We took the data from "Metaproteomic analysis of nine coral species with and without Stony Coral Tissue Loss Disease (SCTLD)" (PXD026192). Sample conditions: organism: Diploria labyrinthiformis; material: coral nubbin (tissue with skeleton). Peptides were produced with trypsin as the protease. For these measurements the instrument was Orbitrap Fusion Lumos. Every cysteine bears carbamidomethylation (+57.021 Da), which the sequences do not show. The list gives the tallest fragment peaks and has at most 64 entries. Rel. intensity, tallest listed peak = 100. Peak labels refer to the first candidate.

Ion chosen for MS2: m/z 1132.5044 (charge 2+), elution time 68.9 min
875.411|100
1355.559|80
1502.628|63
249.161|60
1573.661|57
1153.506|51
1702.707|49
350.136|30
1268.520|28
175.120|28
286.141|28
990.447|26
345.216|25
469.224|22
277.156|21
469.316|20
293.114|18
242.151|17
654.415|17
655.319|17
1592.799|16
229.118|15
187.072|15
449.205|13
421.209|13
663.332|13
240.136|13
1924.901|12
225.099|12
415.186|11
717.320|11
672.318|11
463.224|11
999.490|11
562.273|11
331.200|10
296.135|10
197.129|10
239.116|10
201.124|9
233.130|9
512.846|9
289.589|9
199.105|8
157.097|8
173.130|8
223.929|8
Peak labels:
m/z 157.097: internal GV
m/z 175.120: y1
m/z 187.072: internal EG
m/z 201.124: internal VE-CO
m/z 229.118: internal VE
m/z 249.161: a2
m/z 277.156: b2
m/z 286.141: internal EGV
m/z 293.114: internal YE
m/z 350.136: internal YEG
m/z 415.186: internal EGVE
m/z 449.205: internal YEGV
m/z 463.224: b4
m/z 469.224: y3
m/z 655.319: y5
m/z 875.411: y7
m/z 990.447: y8
m/z 1153.506: y9
m/z 1268.520: y10
m/z 1355.559: y11
m/z 1502.628: y12
m/z 1573.661: y13
m/z 1702.707: y14
Sequences that fit:
* IYEGVEAFSDYDGYSVYMR - 99%
Formula: C103H142N22O34S
Theoretical neutral mass: 2262.9780 Da
Backbone bonds with an ion: 13 of 18
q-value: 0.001
Observed mass: 2262.994 Da
Order not fixed by the main ion series: I1-Y2, E3-G4, G13-Y14, S15-V16, Y17-M18